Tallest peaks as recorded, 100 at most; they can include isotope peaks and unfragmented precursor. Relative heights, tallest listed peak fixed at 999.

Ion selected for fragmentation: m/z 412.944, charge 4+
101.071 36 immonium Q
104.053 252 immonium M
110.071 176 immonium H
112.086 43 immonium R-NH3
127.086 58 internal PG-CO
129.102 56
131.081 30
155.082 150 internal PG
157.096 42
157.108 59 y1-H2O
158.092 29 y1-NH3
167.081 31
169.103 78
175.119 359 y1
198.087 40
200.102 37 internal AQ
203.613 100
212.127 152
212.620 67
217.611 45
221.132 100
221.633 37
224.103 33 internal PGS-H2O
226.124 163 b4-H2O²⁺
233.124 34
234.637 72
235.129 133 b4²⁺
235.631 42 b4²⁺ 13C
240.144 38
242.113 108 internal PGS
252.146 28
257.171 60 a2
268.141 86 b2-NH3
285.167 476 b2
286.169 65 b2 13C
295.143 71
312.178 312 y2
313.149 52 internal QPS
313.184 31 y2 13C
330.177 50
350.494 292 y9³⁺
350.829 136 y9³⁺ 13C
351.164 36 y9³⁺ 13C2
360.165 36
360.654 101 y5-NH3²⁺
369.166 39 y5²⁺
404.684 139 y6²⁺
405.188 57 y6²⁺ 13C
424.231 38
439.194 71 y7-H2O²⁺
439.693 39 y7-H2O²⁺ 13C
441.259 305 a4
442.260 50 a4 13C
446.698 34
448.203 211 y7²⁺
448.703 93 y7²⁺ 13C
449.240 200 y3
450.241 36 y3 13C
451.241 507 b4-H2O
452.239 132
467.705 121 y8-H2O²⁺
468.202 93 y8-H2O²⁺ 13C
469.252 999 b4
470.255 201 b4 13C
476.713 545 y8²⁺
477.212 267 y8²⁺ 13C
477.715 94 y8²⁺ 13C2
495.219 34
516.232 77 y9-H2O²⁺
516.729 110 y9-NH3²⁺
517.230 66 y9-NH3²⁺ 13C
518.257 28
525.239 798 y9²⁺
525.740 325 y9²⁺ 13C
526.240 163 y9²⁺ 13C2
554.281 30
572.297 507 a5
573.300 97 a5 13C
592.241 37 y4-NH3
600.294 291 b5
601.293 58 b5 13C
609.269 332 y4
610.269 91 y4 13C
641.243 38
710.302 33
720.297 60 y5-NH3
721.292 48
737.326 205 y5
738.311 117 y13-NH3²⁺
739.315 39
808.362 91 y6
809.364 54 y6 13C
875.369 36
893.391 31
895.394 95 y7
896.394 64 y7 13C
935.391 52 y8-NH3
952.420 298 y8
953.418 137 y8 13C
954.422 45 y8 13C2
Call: RQPSMPGSAQC(+57.02)HHR (confidence 0.99)
PTMs: carbamidomethylation on C11 | Molecular formula: C65H105N27O20S2 | Calculated mass: 1647.7471 Da | Intensity explained: 88% | Precursor neutral mass: 1647.747 Da | Order not shown by the fragments: R1-Q2, P3-S4

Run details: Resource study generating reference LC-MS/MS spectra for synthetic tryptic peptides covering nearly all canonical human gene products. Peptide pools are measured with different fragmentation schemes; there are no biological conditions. Experimental condition: run type: standard. Fragmentation by HCD. No biological sample was used; the peptides were synthesised.